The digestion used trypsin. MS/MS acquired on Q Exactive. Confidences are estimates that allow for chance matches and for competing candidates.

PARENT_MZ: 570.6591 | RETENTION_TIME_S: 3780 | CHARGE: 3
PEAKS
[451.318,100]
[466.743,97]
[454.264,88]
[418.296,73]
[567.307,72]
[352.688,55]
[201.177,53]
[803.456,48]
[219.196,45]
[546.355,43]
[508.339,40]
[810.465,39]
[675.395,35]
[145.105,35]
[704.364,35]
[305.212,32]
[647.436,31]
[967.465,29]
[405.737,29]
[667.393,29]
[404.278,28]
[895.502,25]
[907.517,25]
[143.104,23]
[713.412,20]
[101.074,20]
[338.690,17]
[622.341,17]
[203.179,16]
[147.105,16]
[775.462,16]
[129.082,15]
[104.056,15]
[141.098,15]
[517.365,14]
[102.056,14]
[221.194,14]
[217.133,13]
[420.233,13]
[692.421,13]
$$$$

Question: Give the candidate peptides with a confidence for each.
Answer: (+304.21)-LQEQPPFDK(+304.21) [0.99]

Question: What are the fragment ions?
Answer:
102.056 → imm. E
305.212 → whole tag
405.737 → y4++
418.296 → b1
451.318 → y1
454.264 → y5++
546.355 → b2
675.395 → b3
713.412 → y3
775.462 → a4
803.456 → b4
810.465 → y4
907.517 → y5